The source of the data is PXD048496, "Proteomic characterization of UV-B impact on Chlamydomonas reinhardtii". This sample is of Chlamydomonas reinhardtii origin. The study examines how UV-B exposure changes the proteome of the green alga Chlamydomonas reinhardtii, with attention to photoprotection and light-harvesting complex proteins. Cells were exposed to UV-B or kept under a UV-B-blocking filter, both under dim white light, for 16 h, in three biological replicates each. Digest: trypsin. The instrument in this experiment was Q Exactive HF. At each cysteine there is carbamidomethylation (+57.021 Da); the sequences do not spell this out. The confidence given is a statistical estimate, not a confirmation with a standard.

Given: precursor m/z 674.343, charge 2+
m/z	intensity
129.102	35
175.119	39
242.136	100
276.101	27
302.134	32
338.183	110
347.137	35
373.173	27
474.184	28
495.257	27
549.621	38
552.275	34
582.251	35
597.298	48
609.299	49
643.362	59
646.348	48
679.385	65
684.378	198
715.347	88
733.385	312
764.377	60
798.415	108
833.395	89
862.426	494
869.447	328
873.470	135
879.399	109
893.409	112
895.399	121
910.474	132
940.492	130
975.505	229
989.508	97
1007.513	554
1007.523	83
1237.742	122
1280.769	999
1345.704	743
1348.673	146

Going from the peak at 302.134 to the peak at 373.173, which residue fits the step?
The gap is 71.039, which matches alanine (A), residue mass 71.037.

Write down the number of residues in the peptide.
Number of residues: 13.

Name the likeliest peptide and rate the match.
ATEALESSGVEVR
Chance of being right: 99%
Competing matches: none close

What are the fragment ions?
175.119  y1
302.134  b3
373.173  b4
646.348  y6
733.385  y7
862.426  y8
975.505  y9

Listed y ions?
y1, y6, y7, y8 and y9.

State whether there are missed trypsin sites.
There are none.